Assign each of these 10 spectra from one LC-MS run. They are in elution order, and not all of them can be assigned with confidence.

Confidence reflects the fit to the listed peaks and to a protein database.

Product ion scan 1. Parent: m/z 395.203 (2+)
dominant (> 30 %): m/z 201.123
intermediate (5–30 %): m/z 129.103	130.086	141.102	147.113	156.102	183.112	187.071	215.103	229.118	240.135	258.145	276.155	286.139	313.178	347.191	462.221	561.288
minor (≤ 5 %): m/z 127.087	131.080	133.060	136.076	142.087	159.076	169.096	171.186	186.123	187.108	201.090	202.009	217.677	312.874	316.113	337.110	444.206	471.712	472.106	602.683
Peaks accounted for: y1 = 147.11 | y2 = 276.16 | y3 = 347.19 | y4 = 462.22 | y5 = 561.29 | b2 = 229.12 | y1-H2O = 129.10 | y1-NH3 = 130.09 | y2-H2O = 258.15 | y4-H2O = 444.21 | a2 = 201.12 | int(DA-CO) = 159.08 | int(DA) = 187.07 | int(VD-CO) = 187.11 | int(VD) = 215.10 | int(VDA) = 286.14 | int(DAE) = 316.11
Possible sequences:
- DIVDAEK [near certain, 99%]

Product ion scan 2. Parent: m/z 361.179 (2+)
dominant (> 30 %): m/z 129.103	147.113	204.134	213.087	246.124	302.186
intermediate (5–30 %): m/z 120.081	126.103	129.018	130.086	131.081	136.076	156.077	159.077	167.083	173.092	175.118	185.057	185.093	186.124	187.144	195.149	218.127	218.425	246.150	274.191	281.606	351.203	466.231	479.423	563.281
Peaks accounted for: y1 = 147.11 | y2 = 204.13 | y3 = 351.20 | y4 = 466.23 | y5 = 563.28 | b2 = 159.08 | y1-H2O = 129.10 | y1-NH3 = 130.09 | y2-H2O = 186.12 | a2 = 131.08 | Imm-F = 120.08
Possible sequences:
- GTPDFGK [near certain, 99%]

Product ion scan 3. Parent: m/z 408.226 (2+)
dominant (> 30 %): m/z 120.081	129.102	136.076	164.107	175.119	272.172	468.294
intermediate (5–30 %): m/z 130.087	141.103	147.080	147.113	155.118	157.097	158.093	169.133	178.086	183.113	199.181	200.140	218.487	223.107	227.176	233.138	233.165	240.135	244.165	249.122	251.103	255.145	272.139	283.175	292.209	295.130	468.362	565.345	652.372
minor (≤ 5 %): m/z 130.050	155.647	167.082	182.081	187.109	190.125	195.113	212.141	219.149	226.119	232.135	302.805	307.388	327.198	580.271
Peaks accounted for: y1 = 175.12 | y2 = 272.17 | y4 = 468.29 | y5 = 565.35 | y5(2+) = 283.18 | y6 = 652.37 | b2 = 251.10 | y1-NH3 = 158.09 | y2-NH3 = 255.15 | a2 = 223.11 | Imm-Y = 136.08
Possible sequences:
- YSPPVPR [near certain, 98%]

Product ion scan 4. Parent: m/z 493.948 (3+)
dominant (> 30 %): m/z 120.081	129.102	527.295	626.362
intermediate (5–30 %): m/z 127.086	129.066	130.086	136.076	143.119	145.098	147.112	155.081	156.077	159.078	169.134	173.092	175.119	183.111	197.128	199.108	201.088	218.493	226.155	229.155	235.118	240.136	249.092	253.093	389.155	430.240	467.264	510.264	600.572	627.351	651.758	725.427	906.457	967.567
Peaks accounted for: y1 = 175.12 | y4 = 430.24 | y5 = 527.30 | y6 = 626.36 | y7 = 725.43 | y10 = 967.57 | b2 = 129.07 | y5-NH3 = 510.26
Possible sequences:
- AGVDGIGGKVVPGPTR [very likely, 90%]

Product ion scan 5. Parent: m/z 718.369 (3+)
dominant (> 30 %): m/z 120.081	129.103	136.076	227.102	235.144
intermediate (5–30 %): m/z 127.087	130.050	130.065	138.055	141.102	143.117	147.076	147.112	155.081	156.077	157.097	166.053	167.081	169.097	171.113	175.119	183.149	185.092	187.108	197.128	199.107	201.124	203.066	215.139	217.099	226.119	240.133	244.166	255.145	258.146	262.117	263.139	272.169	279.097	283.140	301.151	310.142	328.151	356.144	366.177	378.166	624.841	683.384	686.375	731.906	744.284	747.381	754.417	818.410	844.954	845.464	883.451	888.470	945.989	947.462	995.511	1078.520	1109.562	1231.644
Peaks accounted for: y1 = 175.12 | y2 = 272.17 | y9 = 995.51 | y11(2+) = 624.84 | y13(2+) = 731.91 | y15(2+) = 844.95 | y16(2+) = 888.47 | y17(2+) = 945.99 | b2 = 263.14 | b3 = 378.17 | y2-NH3 = 255.15 | y11-NH3 = 1231.64 | a2 = 235.14 | int(PET) = 328.15 | Imm-Y = 136.08
Possible sequences:
- VYDSPETIPRPISNPSQPR [very likely, 90%]

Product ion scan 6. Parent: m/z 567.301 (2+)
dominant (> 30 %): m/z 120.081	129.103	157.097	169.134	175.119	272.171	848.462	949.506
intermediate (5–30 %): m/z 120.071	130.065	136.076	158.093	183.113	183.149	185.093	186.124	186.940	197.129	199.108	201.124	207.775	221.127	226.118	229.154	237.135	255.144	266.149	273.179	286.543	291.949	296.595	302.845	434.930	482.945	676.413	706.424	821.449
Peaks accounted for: y1 = 175.12 | y6 = 706.42 | y7 = 821.45 | y8 = 949.51 | b2 = 185.09 | y1-NH3 = 158.09 | a2 = 157.10 | Imm-F = 120.08
Possible sequences:
- SPQDLATFVR [likely, 80%]

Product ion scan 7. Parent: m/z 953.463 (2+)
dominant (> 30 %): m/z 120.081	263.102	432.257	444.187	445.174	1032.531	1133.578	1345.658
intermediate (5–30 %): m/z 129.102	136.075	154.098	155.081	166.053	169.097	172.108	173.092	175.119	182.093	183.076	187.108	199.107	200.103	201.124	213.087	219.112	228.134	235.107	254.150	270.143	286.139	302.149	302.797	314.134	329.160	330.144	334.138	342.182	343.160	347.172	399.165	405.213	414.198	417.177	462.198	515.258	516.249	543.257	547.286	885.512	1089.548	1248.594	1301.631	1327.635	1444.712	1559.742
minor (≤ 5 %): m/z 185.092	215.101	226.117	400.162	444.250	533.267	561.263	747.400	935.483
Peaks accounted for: y1 = 175.12 | y4 = 432.26 | y5 = 547.29 | y7 = 747.40 | y9 = 935.48 | y10 = 1032.53 | y11 = 1133.58 | y12 = 1248.59 | y13 = 1345.66 | y14 = 1444.71 | y15 = 1559.74 | b2 = 200.10 | b3 = 347.17 | b4 = 462.20 | b5 = 561.26 | y13-H2O = 1327.64 | b2-H2O = 182.09 | b2-NH3 = 183.08 | b3-H2O = 329.16 | b3-NH3 = 330.14 | b4-H2O = 444.19 | b4-NH3 = 445.17 | b5-H2O = 543.26 | a2 = 172.11 | a5 = 533.27 | int(SV-H2O) = 169.10 | int(PS) = 185.09 | int(SV) = 187.11 | int(TP) = 199.11 | int(TV) = 201.12 | int(PD) = 213.09 | int(DV) = 215.10 | int(AF) = 219.11 | int(FD-CO) = 235.11 | int(FD) = 263.10 | int(TPS) = 286.14 | int(PDT) = 314.13 | int(AFD) = 334.14 | Imm-F = 120.08
Possible sequences:
- QAFDVPDTPSTTVDSVAR [near certain, 99%]

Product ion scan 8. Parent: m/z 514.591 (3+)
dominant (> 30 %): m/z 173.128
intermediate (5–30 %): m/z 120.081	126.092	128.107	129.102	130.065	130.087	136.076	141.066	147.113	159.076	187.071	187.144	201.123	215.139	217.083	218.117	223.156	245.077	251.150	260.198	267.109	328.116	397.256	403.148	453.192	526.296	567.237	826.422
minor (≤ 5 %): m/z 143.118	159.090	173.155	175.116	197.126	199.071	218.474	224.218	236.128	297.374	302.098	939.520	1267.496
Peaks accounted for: y1 = 147.11 | y2 = 260.20 | y3 = 397.26 | y4 = 526.30 | y6 = 826.42 | b2 = 201.12 | y1-H2O = 129.10 | y1-NH3 = 130.09 | a2 = 173.13 | int(GE-CO) = 159.08 | int(GE) = 187.07 | int(TL-CO) = 187.14 | int(DT-H2O) = 199.07 | int(TL) = 215.14 | int(DT) = 217.08 | int(HL-CO) = 223.16 | int(ED) = 245.08 | int(HL) = 251.15 | int(EH) = 267.11 | int(GED) = 302.10 | int(GEDT) = 403.15 | Imm-W = 159.09
Possible sequences:
- SLGEDTLNWEHLK [near certain, 99%]

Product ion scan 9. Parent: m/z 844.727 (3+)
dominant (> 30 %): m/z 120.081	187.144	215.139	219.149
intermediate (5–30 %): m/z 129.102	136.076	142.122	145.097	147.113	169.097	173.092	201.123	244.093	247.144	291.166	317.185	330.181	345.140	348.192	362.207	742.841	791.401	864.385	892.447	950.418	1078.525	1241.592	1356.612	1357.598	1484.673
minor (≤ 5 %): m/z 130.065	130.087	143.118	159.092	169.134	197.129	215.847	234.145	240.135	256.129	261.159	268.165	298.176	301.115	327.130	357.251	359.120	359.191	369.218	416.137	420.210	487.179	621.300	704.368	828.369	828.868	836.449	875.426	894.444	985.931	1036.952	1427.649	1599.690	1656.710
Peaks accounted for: y1 = 147.11 | b7 = 791.40 | b11 = 1241.59 | b11(2+) = 621.30 | b13 = 1484.67 | b13(2+) = 742.84 | b14 = 1599.69 | y1-H2O = 129.10 | y1-NH3 = 130.09 | b2-H2O = 240.14 | Imm-F = 120.08 | Imm-Y = 136.08
Possible sequences:
- KEADPLHVM[+15.9949]FGQDDLMSQYYK with an M+1 precursor [toss-up, 40%]

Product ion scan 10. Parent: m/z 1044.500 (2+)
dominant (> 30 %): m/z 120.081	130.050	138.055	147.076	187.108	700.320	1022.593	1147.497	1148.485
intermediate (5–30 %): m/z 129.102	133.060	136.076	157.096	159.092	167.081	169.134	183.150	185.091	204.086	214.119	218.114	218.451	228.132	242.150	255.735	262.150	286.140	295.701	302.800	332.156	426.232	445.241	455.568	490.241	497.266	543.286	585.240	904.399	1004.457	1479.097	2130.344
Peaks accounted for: y1 = 147.08 | y2 = 218.11 | y4 = 332.16 | y5 = 445.24 | b6 = 700.32 | b8 = 904.40 | b11 = 1147.50 | y1-NH3 = 130.05 | int(IGG) = 228.13 | int(AIG) = 242.15 | int(PSLQ) = 426.23 | Imm-F = 120.08 | Imm-W = 159.09
Possible sequences:
- GGRNWEGFGADPSLQAIGGAQ [very likely, 90%]

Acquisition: Sample conditions: material: conidial surface peptides (trypsin shaving); medium: potato dextrose agar. Digestion of the proteins employed trypsin. Data were collected on Q Exactive HF.